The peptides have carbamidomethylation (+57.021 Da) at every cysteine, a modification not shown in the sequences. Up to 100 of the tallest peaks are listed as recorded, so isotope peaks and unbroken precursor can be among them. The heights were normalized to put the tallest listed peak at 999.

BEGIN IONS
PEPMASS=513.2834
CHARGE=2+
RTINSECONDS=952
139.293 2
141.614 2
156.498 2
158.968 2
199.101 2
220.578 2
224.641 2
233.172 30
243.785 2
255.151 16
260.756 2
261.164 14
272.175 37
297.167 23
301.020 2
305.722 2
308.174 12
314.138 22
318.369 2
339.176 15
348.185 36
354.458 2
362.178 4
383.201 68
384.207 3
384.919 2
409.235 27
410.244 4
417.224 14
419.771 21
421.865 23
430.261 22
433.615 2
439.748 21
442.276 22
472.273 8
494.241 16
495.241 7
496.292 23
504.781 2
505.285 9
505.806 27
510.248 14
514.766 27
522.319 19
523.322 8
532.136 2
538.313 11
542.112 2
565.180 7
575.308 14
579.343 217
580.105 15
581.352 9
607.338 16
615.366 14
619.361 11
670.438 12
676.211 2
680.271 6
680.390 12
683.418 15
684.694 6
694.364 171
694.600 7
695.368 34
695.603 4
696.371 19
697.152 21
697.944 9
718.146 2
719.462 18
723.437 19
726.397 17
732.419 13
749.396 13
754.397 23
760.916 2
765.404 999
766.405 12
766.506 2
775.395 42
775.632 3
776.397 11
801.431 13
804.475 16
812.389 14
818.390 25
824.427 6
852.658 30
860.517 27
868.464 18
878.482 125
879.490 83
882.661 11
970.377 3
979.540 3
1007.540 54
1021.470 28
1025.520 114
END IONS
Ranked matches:
1. FLADGLHPR	0.99
Calculated mass: 1024.5454 Da; Mass error: +6.7 ppm; Explained intensity: 65%; Bond coverage: 7 of 8; Order not fixed by the main ion series: P8-R9
Ions assigned:
  255.151 y(2)-NH3
  261.164 b(2)
  272.175 y(2)
  308.174 internal-GLH
  339.176 y(6)-NH3²⁺
  383.201 y(7)²⁺
  409.235 y(3)
  417.224 b(8)-H2O²⁺
  439.748 y(8)²⁺
  505.285 y(4)-NH3
  522.319 y(4)
  523.322 y(4) 13C
  579.343 y(5)
  694.364 y(6)
  695.368 y(6) 13C
  696.371 y(6) 13C2
  726.397 a(7)
  754.397 b(7)
  765.404 y(7)
  766.405 y(7) 13C
  878.482 y(8)
  879.490 y(8) 13C

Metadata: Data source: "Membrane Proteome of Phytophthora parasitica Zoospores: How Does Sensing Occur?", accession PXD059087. Taxonomy: Phytophthora nicotianae. Sample conditions: material: zoospore flagella membrane fraction; time: zoospore stage; medium: V8 liquid medium, then 2% water agar for 7 days, zoospores released in water; extract: membrane-enriched (Mem-PER), SDS-PAGE gel band in-gel tryptic digest. The digest was prepared with trypsin. Data were collected on timsTOF Pro.